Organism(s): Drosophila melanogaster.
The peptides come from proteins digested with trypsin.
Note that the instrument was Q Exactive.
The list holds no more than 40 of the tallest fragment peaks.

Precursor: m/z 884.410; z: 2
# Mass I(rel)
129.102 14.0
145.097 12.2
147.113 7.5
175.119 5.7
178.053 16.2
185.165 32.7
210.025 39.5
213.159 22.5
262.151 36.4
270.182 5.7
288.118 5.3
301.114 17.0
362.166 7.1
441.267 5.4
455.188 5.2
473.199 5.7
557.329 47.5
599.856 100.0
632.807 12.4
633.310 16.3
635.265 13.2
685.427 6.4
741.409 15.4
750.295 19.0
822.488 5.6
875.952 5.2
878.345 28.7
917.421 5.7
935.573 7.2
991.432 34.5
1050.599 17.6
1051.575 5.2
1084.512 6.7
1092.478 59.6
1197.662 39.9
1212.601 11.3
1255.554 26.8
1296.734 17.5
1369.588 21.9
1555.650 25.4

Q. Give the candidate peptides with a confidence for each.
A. VLGENYTLQDEEDSR (confidence 99%)

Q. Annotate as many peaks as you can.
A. y1 at 175.12, y2 at 262.15, y5 at 635.27, y6 at 750.30, y7 at 878.35, y8 at 991.43, y9 at 1092.48, y10 at 1255.55, y11 at 1369.59, y13 at 1555.65, b2 at 213.16, b3 at 270.18, a2 at 185.17, int GEN at 301.11
Looks chimeric with: TADGQVFDLHKPEAIK, charge 2, m/z 884.97; its peaks: y1 at 147.11, b3 at 288.12, b5 at 473.20, y5 at 557.33, y6 at 685.43, y7 at 822.49, y8 at 935.57, y9 at 1050.60, b10 at 1084.51, y10 at 1197.66, b11 at 1212.60, y11 at 1296.73